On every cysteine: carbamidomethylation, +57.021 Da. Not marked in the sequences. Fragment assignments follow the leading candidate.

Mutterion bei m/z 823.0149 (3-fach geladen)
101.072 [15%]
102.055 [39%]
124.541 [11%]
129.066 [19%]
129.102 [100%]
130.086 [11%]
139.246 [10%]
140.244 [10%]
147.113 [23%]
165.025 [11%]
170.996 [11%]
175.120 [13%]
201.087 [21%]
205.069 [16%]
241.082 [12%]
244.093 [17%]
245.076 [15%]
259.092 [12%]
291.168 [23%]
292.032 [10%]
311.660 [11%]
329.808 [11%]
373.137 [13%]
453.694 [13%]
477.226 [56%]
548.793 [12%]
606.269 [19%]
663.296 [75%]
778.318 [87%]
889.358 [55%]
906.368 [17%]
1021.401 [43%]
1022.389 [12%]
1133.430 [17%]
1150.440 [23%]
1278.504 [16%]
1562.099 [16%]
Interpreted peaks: 147.11 = y1 +K, 291.17 = y3 +GS, 477.23 = y5 +GE, 606.27 = y6 +E, 663.30 = y7 +G, 778.32 = y8 +D, 906.37 = y9 +Q, 453.69 = y9++, 1021.40 = y10 +D, 1150.44 = y11 +E, 1278.50 = y13 +GA, 129.10 = y1-H2O, 130.09 = y1-NH3, 889.36 = y9-NH3, 1133.43 = y11-NH3, 129.07 = internal-AG, 201.09 = internal-AE, 241.08 = internal-EE-H2O, 244.09 = internal-EN, 245.08 = internal-ED, 259.09 = internal-EE, 373.14 = internal-EEN, 101.07 = imm. Q, 102.06 = imm. E
Leading candidate: IKQSCEEENAGAEDQDGEGEGSK
Posterior probability: 90%
Elemental formula: C95H151N29O46S | Calculated mass: 2466.0089 Da | Mass error: +5.7 ppm | Matched intensity: 83% | Backbone bonds with an ion: 10 of 22 | Organism: Homo sapiens | Residues the ladder does not order: I1-A10, G11-A12, G19-E20, G21-S22

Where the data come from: Organism of origin: Homo sapiens. Sample conditions: material: breast tumour tissue (FFPE) spiked with super-SILAC mix. Protease for the digest: trypsin. The spectra were recorded with HCD fragmentation.